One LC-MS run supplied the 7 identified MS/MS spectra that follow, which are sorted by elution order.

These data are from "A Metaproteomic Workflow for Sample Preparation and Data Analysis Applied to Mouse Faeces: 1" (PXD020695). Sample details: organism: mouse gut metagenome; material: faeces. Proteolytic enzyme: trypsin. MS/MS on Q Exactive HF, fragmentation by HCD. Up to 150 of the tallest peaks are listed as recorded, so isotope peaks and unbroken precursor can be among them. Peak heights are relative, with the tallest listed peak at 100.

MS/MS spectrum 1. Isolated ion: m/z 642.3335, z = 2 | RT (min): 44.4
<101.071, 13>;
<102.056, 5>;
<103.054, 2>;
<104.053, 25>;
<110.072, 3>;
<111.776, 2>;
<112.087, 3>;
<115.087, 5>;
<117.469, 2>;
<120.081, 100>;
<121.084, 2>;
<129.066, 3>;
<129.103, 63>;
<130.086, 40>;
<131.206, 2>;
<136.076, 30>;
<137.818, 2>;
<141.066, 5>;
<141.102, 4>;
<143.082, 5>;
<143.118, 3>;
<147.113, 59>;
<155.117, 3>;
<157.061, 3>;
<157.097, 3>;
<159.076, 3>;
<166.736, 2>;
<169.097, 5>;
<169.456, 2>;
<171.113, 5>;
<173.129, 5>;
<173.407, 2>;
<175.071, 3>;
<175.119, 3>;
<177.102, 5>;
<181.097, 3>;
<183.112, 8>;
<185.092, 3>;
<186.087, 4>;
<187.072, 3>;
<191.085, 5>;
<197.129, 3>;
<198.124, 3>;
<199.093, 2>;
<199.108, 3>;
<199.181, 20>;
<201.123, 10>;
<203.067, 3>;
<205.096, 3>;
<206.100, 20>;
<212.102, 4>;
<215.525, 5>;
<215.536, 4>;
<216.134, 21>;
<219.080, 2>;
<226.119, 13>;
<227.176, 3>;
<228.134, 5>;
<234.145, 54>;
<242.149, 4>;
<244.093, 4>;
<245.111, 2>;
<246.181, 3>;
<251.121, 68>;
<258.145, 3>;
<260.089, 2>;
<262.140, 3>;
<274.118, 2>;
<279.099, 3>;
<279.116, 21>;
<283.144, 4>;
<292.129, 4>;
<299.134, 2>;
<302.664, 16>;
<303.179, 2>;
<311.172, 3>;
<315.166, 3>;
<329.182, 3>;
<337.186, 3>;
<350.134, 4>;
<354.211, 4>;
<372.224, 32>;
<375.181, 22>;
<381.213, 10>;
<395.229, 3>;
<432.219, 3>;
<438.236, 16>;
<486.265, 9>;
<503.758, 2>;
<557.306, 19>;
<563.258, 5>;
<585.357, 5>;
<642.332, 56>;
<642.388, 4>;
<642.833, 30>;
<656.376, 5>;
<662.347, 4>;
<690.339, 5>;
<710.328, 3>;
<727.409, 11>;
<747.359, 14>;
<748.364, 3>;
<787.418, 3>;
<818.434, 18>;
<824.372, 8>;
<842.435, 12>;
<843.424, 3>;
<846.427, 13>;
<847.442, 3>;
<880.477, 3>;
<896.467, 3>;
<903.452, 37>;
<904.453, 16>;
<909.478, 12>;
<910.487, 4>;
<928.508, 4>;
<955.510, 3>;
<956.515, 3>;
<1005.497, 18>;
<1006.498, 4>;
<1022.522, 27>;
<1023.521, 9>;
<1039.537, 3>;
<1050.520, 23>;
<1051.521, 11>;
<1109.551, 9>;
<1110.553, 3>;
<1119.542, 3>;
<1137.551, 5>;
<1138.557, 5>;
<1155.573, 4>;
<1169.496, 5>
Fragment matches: 120.081 -> F immonium, 129.103 -> y1-H2O, 147.113 -> y1, 642.332 -> precursor++, 234.145 -> y2, 130.086 -> y1-NH3, 903.452 -> b9, 642.833 -> precursor++ 13C, 1022.522 -> a10, 104.053 -> M immonium, 1050.520 -> b10, 375.181 -> b3, 216.134 -> y2-H2O, 818.434 -> a8, 904.453 -> b9 13C, 438.236 -> y4, 747.359 -> b7, 846.427 -> b8, 909.478 -> y9, 1051.521 -> b10 13C, 381.213 -> y3, 1109.551 -> a11, 1023.521 -> a10 13C, 191.085 -> a2, 177.102 -> FG-CO internal, 169.097 -> PA internal, 690.339 -> b6, 1138.557 -> b11 13C, 1137.551 -> b11, 141.102 -> PA-CO internal, 662.347 -> a6, 292.129 -> GFS internal, 910.487 -> y9 13C, 157.097 -> GV internal, 112.087 -> R-NH3 immonium, 1119.542 -> b11-H2O, 205.096 -> FG internal, 1110.553 -> a11 13C, 748.364 -> b7 13C, 219.080 -> b2, 121.084 -> F immonium 13C, 274.118 -> GFS-H2O internal
First choice: SMRPAFGVGFSK (prob. 99%)
Mods: none; Elemental formula: C58H90N16O15S; Share of listed intensity explained: 57%

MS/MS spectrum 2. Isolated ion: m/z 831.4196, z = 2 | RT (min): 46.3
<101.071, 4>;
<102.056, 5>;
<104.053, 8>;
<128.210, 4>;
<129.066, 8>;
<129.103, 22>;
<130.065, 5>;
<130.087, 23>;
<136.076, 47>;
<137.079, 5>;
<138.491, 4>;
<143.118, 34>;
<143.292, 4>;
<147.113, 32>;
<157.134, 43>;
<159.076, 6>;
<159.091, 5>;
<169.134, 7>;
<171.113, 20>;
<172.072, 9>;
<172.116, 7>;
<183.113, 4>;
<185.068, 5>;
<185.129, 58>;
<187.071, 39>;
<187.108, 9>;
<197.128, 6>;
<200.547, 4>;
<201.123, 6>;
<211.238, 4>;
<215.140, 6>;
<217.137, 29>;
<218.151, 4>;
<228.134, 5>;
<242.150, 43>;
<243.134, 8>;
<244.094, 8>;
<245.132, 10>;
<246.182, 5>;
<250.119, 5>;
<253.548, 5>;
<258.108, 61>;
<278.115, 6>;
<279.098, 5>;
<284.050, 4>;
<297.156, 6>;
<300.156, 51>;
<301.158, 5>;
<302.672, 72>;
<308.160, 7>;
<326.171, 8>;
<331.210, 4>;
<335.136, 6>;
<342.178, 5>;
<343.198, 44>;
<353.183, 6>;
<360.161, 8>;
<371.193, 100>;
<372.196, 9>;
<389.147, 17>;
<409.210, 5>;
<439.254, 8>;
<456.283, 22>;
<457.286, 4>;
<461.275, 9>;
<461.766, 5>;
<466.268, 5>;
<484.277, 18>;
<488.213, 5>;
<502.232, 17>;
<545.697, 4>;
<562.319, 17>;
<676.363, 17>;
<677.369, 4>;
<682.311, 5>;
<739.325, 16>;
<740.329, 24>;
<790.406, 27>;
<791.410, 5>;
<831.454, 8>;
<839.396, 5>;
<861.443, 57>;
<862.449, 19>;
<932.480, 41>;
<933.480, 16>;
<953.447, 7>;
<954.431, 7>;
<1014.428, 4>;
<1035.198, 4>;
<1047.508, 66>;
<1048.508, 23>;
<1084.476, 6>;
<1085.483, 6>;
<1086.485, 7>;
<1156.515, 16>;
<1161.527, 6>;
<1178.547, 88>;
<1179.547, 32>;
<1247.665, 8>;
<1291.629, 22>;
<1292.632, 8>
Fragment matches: 371.193 -> b4, 1178.547 -> y12, 1047.508 -> y11, 258.108 -> AGE internal, 185.129 -> b2, 861.443 -> y9, 300.156 -> GEL internal, 343.198 -> a4, 242.150 -> b3, 157.134 -> a2, 932.480 -> y10, 187.071 -> GE internal, 143.118 -> AV-CO internal, 147.113 -> y1, 1179.547 -> y12 13C, 217.137 -> LM-CO internal, 790.406 -> y8, 1048.508 -> y11 13C, 130.087 -> y1-NH3, 1291.629 -> y13, 129.103 -> y1-H2O, 456.283 -> a5, 171.113 -> AV internal, 862.449 -> y9 13C, 484.277 -> b5, 389.147 -> MDAA internal, 676.363 -> y7, 562.319 -> y6, 933.480 -> y10 13C, 245.132 -> LM internal, 461.275 -> y5, 372.196 -> b4 13C, 104.053 -> M immonium, 129.066 -> AG internal, 1292.632 -> y13 13C, 360.161 -> LMD internal, 243.134 -> EL internal, 172.116 -> AV internal 13C, 1161.527 -> y12-NH3, 353.183 -> b4-H2O, 159.076 -> TG internal, 215.140 -> EL-CO internal, 466.268 -> b5-H2O, 791.410 -> y8 13C, 246.182 -> y2, 301.158 -> GEL internal 13C, 102.056 -> E immonium, 677.369 -> y7 13C, 457.286 -> a5 13C, 101.071 -> AG-CO internal
First choice: LAGELMDAANNTGSAVK (prob. 90%)
Mods: none; Elemental formula: C68H116N20O26S; Share of listed intensity explained: 73%

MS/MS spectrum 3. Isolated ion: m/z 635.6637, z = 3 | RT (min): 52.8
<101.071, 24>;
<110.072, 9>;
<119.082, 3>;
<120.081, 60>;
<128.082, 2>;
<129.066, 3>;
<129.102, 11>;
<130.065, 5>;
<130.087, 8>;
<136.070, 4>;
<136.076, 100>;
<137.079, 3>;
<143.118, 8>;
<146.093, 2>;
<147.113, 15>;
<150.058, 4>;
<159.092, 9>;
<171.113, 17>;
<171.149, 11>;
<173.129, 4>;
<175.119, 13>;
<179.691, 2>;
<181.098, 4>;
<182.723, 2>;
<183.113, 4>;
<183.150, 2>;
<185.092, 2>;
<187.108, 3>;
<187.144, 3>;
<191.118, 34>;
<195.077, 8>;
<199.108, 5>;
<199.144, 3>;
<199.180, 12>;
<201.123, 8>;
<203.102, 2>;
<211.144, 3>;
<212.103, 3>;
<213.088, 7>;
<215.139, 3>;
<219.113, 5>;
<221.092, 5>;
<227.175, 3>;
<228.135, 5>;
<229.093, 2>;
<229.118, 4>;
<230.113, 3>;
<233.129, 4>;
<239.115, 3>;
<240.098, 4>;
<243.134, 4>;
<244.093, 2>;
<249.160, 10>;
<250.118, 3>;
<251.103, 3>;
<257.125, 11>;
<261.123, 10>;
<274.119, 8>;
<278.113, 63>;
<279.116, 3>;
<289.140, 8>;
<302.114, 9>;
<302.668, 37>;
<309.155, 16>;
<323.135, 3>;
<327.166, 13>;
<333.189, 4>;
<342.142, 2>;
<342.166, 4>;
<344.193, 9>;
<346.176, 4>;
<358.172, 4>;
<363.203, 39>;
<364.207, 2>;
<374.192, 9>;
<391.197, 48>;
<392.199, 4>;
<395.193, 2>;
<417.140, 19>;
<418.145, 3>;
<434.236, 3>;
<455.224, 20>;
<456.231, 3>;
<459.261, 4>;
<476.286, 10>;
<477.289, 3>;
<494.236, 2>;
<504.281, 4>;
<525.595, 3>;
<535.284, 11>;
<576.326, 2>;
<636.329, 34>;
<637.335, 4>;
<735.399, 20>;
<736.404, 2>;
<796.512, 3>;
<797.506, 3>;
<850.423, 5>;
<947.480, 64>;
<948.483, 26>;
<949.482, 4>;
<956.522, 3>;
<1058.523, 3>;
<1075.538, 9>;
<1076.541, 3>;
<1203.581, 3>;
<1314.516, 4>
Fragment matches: 136.076 -> Y immonium, 947.480 -> y9, 278.113 -> b3, 391.197 -> b4, 363.203 -> a4, 948.483 -> y9 13C, 101.071 -> Q immonium, 455.224 -> PTQQ internal, 735.399 -> y7, 309.155 -> PTQ-H2O internal, 327.166 -> PTQ internal, 175.119 -> y1, 535.284 -> y5, 476.286 -> a5, 1075.538 -> y10, 850.423 -> y8, 504.281 -> b5, 358.172 -> TQQ internal, 949.482 -> y9 13C2, 392.199 -> b4 13C, 333.189 -> y3, 137.079 -> Y immonium 13C, 477.289 -> a5 13C, 250.118 -> a3, 434.236 -> y4, 1076.541 -> y10 13C, 456.231 -> PTQQ internal 13C, 279.116 -> b3 13C, 736.404 -> y7 13C, 364.207 -> a4 13C
First choice: GGYIIPTQQPDVTTTASR (prob. 99%)
Mods: none; Elemental formula: C82H133N23O29; Share of listed intensity explained: 49%

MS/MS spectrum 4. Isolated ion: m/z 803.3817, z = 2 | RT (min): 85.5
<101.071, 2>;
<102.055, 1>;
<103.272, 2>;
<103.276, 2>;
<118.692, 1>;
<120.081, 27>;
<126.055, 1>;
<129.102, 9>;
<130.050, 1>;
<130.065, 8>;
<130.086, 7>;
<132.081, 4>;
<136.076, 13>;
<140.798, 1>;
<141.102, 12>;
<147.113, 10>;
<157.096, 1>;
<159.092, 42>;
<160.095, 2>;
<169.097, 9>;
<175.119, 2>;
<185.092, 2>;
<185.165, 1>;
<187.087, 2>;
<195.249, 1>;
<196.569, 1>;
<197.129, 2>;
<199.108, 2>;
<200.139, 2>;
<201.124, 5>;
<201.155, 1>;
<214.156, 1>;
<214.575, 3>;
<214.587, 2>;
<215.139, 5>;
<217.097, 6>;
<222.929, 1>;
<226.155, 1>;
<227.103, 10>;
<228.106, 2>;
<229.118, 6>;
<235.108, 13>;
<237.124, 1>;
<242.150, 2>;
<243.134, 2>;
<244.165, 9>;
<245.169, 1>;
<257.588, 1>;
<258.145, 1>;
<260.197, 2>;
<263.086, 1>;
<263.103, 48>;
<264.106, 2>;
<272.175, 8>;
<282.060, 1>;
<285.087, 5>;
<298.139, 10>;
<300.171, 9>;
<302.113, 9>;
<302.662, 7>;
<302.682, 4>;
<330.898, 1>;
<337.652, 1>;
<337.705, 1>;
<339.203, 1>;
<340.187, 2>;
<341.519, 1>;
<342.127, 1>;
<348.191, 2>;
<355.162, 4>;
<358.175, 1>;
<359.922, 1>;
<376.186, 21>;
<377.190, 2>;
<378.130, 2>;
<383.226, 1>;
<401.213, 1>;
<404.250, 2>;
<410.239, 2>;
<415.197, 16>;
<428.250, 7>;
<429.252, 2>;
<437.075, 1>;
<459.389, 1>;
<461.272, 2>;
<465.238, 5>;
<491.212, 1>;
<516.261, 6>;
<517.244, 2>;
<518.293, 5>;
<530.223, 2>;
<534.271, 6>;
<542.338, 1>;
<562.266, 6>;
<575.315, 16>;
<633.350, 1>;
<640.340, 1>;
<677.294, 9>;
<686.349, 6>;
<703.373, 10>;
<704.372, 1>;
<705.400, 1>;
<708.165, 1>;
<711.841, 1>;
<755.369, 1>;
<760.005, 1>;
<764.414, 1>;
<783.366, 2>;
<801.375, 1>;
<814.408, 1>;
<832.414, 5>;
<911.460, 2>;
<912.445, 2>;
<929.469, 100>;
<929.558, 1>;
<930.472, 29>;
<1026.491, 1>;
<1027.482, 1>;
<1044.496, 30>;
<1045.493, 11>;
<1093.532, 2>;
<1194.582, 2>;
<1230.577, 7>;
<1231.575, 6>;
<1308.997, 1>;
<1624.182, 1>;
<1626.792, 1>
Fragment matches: 929.469 -> y10, 263.103 -> b2, 159.092 -> W immonium, 1044.496 -> y11, 930.472 -> y10 13C, 120.081 -> F immonium, 376.186 -> b3, 575.315 -> y7, 415.197 -> DLW internal, 235.108 -> a2, 1045.493 -> y11 13C, 147.113 -> y1, 703.373 -> y8, 227.103 -> PE internal, 677.294 -> b5, 129.102 -> y1-H2O, 300.171 -> LW internal, 302.113 -> WD internal, 272.175 -> LW-CO internal, 1230.577 -> y12, 130.086 -> y1-NH3, 686.349 -> y8-NH3, 562.266 -> b4, 1231.575 -> y12 13C, 534.271 -> a4, 229.118 -> DL internal, 201.124 -> DL-CO internal, 832.414 -> y9, 465.238 -> y10++, 518.293 -> y6, 355.162 -> PEQ internal, 348.191 -> a3, 911.460 -> y10-H2O, 199.108 -> PE-CO internal, 260.197 -> y2, 912.445 -> y10-NH3, 264.106 -> b2 13C, 377.190 -> b3 13C, 101.071 -> Q immonium, 404.250 -> y4, 160.095 -> W immonium 13C, 461.272 -> y5, 228.106 -> PE internal 13C, 530.223 -> DLWD internal, 102.055 -> E immonium, 358.175 -> b3-H2O, 1026.491 -> y11-H2O, 814.408 -> y9-H2O, 704.372 -> y8 13C, 258.145 -> SGL internal, 342.127 -> DPE internal
First choice: FDLWDPEQGGGSGLK (prob. 99%)
Mods: none; Elemental formula: C72H104N18O24; Share of listed intensity explained: 73%

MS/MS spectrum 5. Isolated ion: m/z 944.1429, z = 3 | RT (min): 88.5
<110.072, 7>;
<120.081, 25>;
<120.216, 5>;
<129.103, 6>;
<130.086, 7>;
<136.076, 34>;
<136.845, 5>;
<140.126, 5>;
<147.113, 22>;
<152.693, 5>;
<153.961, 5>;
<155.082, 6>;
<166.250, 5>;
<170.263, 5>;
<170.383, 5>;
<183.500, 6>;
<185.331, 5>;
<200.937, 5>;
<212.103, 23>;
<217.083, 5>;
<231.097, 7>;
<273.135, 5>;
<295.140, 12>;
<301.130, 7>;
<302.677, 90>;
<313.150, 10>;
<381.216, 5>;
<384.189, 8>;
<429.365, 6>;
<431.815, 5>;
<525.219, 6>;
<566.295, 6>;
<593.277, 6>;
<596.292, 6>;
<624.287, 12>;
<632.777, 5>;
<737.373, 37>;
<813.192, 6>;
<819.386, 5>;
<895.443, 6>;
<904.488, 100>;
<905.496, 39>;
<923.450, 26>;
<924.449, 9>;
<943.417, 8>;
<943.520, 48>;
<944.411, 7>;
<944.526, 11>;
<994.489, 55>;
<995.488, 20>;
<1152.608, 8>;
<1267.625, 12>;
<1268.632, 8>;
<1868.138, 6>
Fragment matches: 904.488 -> y9, 994.489 -> b8, 905.496 -> y9 13C, 737.373 -> b6, 136.076 -> Y immonium, 923.450 -> b7, 120.081 -> F immonium, 212.103 -> PN internal, 147.113 -> y1, 995.488 -> b8 13C, 295.140 -> PNT-H2O internal, 624.287 -> b5, 1267.625 -> y12, 313.150 -> PNT internal, 924.449 -> b7 13C, 1268.632 -> y12 13C, 384.189 -> APNT internal, 1152.608 -> y11, 301.130 -> b2, 130.086 -> y1-NH3, 110.072 -> H immonium, 129.103 -> y1-H2O, 525.219 -> b4, 566.295 -> y5, 155.082 -> PG internal, 596.292 -> a5, 217.083 -> DT internal, 381.216 -> y3, 273.135 -> a2
First choice: HYSHVLWAPNTASVDTFPGLANAYAK (prob. 90%)
Mods: none; Elemental formula: C131H188N34O37; Share of listed intensity explained: 66%

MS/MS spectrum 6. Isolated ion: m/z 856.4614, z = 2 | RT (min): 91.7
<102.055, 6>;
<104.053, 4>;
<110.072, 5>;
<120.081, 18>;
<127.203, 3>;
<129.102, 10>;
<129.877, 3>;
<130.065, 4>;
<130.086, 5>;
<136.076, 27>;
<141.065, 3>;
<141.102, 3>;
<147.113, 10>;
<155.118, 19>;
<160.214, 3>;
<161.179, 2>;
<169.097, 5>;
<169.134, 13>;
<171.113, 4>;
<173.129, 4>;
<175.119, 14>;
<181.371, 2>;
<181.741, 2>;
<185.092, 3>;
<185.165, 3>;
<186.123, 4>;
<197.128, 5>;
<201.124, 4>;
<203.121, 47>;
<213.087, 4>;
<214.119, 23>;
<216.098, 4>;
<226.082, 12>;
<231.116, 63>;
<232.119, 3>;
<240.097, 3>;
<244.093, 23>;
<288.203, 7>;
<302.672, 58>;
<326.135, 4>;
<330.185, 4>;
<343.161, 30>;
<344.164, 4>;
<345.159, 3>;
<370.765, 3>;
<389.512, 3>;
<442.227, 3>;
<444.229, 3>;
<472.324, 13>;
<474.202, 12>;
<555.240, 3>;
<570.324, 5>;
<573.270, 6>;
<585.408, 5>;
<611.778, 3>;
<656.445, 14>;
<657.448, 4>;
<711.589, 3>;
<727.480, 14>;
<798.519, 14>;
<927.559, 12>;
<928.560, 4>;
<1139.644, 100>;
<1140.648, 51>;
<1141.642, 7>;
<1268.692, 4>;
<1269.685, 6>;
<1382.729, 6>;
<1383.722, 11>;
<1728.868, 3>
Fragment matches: 1139.644 -> y11, 231.116 -> b2, 1140.648 -> y11 13C, 203.121 -> a2, 343.161 -> VNE internal, 214.119 -> VN internal, 244.093 -> NE internal, 727.480 -> y7, 798.519 -> y8, 656.445 -> y6, 175.119 -> y1, 472.324 -> y4, 474.202 -> MVNE internal, 226.082 -> NE-H2O internal, 927.559 -> y9, 1141.642 -> y11 13C2, 288.203 -> y2, 573.270 -> b5, 1382.729 -> y13, 1269.685 -> y12 13C, 102.055 -> E immonium, 570.324 -> y11++, 585.408 -> y5, 330.185 -> b3, 104.053 -> M immonium, 1268.692 -> y12, 344.164 -> VNE internal 13C, 216.098 -> NE-CO internal, 657.448 -> y6 13C, 186.123 -> VN-CO internal, 928.560 -> y9 13C, 213.087 -> PD internal, 345.159 -> MVN internal, 232.119 -> b2 13C, 555.240 -> PDEAAA internal, 444.229 -> b4, 185.092 -> PD-CO internal
First choice: VMVNEPDEAAAIAILR (prob. 99%)
Mods: none; Elemental formula: C74H126N20O24S; Share of listed intensity explained: 69%

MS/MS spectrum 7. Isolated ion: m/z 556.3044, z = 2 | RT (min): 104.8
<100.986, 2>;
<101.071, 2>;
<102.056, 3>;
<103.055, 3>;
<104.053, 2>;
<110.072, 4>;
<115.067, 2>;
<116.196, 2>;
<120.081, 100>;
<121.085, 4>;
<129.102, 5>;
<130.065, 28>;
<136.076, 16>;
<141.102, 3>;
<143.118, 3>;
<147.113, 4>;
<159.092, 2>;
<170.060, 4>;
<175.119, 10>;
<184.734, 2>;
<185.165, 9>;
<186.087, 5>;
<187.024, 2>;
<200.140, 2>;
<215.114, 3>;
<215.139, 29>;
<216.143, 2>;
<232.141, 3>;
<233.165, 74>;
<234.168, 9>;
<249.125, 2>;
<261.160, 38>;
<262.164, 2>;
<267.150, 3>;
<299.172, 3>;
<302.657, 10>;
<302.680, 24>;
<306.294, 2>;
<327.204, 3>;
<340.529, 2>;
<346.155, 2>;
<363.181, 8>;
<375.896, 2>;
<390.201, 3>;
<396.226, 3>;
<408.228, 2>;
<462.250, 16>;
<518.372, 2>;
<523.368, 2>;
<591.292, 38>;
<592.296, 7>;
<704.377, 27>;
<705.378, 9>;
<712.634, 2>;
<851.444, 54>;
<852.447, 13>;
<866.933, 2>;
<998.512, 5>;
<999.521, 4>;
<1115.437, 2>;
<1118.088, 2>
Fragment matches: 120.081 -> F immonium, 233.165 -> a2, 851.444 -> y7, 261.160 -> b2, 591.292 -> y5, 704.377 -> y6, 462.250 -> y4, 852.447 -> y7 13C, 175.119 -> y1, 234.168 -> a2 13C, 705.378 -> y6 13C, 363.181 -> y3, 592.296 -> y5 13C, 998.512 -> y8, 121.085 -> F immonium 13C, 999.521 -> y8 13C, 215.114 -> y2-NH3, 232.141 -> y2, 390.201 -> FIE internal, 102.056 -> E immonium, 262.164 -> b2 13C, 346.155 -> y3-NH3, 408.228 -> b3, 104.053 -> M immonium
First choice: LFFIEVMGR (prob. 99%)
Mods: none; Elemental formula: C53H82N12O12S; Share of listed intensity explained: 69%